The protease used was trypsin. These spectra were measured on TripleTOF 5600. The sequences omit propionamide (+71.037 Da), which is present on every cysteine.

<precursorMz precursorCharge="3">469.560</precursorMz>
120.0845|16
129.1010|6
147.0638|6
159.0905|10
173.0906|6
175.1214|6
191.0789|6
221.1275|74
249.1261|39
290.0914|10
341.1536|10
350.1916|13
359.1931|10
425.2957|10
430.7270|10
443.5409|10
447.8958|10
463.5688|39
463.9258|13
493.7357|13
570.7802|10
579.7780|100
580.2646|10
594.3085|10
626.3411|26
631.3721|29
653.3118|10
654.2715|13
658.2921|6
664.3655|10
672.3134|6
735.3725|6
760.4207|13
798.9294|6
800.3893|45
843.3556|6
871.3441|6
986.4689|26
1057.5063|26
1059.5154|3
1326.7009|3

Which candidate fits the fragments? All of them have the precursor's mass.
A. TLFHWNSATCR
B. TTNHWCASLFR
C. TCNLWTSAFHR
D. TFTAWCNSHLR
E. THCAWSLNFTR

D

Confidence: 99%
Fragment matches:
immonium F	120.08
immonium W	159.09
y1	175.12
a2	221.13
b2	249.13
y7++	493.74
y9-H2O++	570.78
y9++	579.78
y5	626.34
y10++	653.31
y6	800.39
y7	986.47
y8	1057.51